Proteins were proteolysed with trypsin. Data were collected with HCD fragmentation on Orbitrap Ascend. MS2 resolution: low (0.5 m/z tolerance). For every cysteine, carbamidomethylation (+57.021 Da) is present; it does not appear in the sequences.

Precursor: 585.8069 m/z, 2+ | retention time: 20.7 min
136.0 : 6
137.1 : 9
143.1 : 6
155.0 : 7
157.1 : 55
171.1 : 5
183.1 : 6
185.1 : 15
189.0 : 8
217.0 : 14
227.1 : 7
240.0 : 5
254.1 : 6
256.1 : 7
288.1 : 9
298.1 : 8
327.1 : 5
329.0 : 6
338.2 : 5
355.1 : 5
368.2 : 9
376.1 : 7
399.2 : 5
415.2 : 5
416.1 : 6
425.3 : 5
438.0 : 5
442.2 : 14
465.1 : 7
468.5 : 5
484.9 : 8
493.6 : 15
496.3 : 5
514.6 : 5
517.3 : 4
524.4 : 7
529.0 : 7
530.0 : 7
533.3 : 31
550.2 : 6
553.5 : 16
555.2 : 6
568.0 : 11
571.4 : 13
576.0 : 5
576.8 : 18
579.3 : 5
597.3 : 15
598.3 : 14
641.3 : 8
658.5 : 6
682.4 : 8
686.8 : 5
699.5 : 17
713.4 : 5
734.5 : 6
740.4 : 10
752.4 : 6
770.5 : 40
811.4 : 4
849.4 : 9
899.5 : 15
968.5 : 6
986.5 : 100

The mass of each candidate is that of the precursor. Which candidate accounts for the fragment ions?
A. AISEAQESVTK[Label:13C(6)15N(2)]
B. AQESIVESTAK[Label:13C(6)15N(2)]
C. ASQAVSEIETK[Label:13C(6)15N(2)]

Which one? A, AISEAQESVTK[Label:13C(6)15N(2)]. A count of matched b and y ions gives 12 for A, 6 for B and 4 for C.

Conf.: very high
Annotation:
137.1 y1-H2O
155.0 y1
157.1 a2
185.1 b2
254.1 b3-H2O
256.1 y2
338.2 y3-NH3
425.3 y4-NH3
442.2 y4
484.9 y9-H2O++
571.4 y5
576.8 precursor-H2O++
682.4 y6-NH3
699.5 y6
752.4 y7-H2O
770.5 y7
899.5 y8
968.5 y9-H2O
986.5 y9